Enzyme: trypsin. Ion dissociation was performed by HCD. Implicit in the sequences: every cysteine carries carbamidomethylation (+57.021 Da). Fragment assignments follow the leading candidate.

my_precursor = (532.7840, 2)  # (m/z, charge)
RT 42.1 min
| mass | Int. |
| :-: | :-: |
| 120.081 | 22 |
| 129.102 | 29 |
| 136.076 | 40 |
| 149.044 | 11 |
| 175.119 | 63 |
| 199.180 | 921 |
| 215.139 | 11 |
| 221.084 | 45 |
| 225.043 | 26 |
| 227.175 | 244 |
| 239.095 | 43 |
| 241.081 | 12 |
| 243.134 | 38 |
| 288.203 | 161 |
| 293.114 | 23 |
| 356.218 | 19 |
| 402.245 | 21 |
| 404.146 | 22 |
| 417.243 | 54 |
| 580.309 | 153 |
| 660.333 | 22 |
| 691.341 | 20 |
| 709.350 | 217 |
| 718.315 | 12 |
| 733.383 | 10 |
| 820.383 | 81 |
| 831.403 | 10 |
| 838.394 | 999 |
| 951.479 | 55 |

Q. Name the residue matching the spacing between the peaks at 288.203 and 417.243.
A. The residue mass of glutamate (E) is 129.043, which matches the gap of 129.040.

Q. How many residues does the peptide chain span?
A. Its length is 8 residues.

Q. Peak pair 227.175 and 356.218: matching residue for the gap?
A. The observed gap, 129.043, agrees with the residue mass of glutamate (E), 129.043.

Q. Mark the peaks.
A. {"y1": 175.119, "y2": 288.203, "y3": 417.243, "y4": 580.309, "y5": 709.350, "y6": 838.394, "y7": 951.479, "b2": 227.175, "b3": 356.218, "y5-H2O": 691.341, "y6-H2O": 820.383, "a2": 199.180, "int. IE-CO": 215.139, "int. IE": 243.134, "int. Q[Deamidated]Y": 293.114, "immonium Y": 136.076}

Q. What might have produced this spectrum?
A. LIEQ[Deamidated]YELR (prob. 0.99)